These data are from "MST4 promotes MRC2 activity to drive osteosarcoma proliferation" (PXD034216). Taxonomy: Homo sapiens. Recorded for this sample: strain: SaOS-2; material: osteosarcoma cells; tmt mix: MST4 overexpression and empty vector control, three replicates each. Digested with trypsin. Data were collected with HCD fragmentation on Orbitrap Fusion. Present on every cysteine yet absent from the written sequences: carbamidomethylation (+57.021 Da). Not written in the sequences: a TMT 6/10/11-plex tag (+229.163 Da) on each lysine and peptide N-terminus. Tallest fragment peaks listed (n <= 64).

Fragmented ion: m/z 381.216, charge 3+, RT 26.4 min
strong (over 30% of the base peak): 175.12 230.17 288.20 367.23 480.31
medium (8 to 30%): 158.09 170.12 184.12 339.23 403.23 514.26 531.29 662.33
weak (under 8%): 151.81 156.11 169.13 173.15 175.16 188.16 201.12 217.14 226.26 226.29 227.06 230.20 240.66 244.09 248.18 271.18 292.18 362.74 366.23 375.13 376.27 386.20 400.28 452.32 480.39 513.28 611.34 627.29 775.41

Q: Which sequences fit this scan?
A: HLMQDLR
Chance of being right: 99%

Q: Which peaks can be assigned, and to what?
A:
158.09,y1-NH3
175.12,y1
184.12,b1²⁺
230.17,cleaved tag
240.66,b2²⁺
244.09,int QD
271.18,y2-NH3
288.20,y2
339.23,a1
367.23,b1
375.13,int MQD
386.20,y3-NH3
403.23,y3
452.32,a2
480.31,b2
513.28,y4-H2O
514.26,y4-NH3
531.29,y4
662.33,y5
775.41,y6